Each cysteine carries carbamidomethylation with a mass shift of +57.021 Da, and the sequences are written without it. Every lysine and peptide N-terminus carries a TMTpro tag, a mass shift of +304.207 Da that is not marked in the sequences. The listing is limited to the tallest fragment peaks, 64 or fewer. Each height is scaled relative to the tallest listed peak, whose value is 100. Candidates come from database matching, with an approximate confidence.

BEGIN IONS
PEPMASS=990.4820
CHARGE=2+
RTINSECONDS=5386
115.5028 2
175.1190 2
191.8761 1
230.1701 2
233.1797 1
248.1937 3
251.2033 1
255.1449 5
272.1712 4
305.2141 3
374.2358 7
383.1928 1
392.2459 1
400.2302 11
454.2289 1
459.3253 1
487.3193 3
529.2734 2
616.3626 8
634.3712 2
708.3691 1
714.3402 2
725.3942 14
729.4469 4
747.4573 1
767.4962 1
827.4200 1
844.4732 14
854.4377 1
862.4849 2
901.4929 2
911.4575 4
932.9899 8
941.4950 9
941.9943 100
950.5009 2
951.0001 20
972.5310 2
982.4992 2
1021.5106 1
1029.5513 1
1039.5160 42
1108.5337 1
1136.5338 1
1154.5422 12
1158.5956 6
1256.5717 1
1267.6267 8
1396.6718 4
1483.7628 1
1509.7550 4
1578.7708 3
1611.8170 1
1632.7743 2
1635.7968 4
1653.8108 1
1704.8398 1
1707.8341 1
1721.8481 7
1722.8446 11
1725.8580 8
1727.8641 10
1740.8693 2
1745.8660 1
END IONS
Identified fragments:
| m/z | ion |
|---|---|
| 175.1190 | y1 |
| 255.1449 | y2-NH3 |
| 272.1712 | y2 |
| 305.2141 | tag ion |
| 383.1928 | int GEPV |
| 400.2302 | y4 |
| 454.2289 | int PVEGA |
| 487.3193 | b2-H3PO4 |
| 529.2734 | y5 |
| 616.3626 | b3-H3PO4 |
| 708.3691 | y7-NH3 |
| 714.3402 | b3 |
| 725.3942 | y7 |
| 729.4469 | b4-H3PO4 |
| 827.4200 | b4 |
| 854.4377 | y8 |
| 911.4575 | y9 |
| 941.4950 | precursor-H3PO4(2+) |
| 982.4992 | y10 |
| 1021.5106 | y11-H2O |
| 1039.5160 | y11 |
| 1108.5337 | b8-H2O |
| 1136.5338 | y12-NH3 |
Putative peptide: S[Phospho]LELNGAGEPVEGAPR (90%)
Calculated mass: 1978.9686 Da
Precursor mass error: -9.7 ppm
Intensity explained: 32%
From protein: Striatin-4 (Strn4, P58404)
Species: Mus musculus
Precursor neutral mass: 1978.949 Da
Order not fixed by the main ion series: S1-E3, P10-V11, G13-A14

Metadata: The sample analysed here came from Mus musculus. The study characterises knock-in mice carrying a human autism-linked Dyrk1a frameshift mutation (I48K) and tests whether early chronic lithium treatment rescues their phenotypes. Whole-brain phospho-proteomes were compared between wild-type and mutant mice, vehicle- or lithium-treated, at postnatal day 21. Only two fraction runs are deposited, so each run likely holds several conditions. Recorded for this sample: material: whole brain; time: postnatal day 21; extract: phosphopeptide immunoaffinity enrichment. Enzyme: trypsin. How were the spectra acquired? On Orbitrap Fusion, using HCD.